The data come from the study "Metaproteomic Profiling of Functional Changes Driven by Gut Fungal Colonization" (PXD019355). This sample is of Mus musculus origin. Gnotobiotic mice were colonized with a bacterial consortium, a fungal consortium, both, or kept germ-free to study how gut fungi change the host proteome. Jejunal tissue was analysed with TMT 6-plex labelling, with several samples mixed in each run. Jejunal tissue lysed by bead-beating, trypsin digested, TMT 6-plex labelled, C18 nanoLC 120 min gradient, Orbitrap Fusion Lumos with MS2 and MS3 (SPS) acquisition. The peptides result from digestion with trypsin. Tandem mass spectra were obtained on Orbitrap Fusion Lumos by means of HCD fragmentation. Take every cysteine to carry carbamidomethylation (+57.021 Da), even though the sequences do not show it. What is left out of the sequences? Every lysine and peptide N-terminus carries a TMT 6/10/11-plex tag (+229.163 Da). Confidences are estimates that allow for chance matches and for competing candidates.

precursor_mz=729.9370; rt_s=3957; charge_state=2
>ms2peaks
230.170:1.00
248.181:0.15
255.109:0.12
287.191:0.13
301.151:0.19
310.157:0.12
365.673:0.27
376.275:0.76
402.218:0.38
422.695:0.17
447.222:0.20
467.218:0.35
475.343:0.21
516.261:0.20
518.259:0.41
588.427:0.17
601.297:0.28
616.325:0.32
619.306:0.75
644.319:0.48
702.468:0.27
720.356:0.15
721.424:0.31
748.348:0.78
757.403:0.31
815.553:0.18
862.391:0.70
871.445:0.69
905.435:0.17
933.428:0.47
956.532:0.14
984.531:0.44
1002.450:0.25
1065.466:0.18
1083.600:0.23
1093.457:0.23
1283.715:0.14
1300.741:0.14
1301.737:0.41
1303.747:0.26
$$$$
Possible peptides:
1. GDNQLNLVK, 0.99
Elemental formula: C58[13C]8H113N15[15N]2O19
Error: -0.9 ppm
Bonds covered: 8 of 8
Species: Mus musculus
Order not shown by the fragments: none
Fragment assignments:
376.28  y1
475.34  y2
588.43  y3
702.47  y4
815.55  y5
287.19  b1
402.22  b2
516.26  b3
644.32  b4
757.40  b5
871.45  b6
984.53  b7
1083.60  b8
616.33  a4
956.53  a7
721.42  precursor-NH3++
230.17  intact tag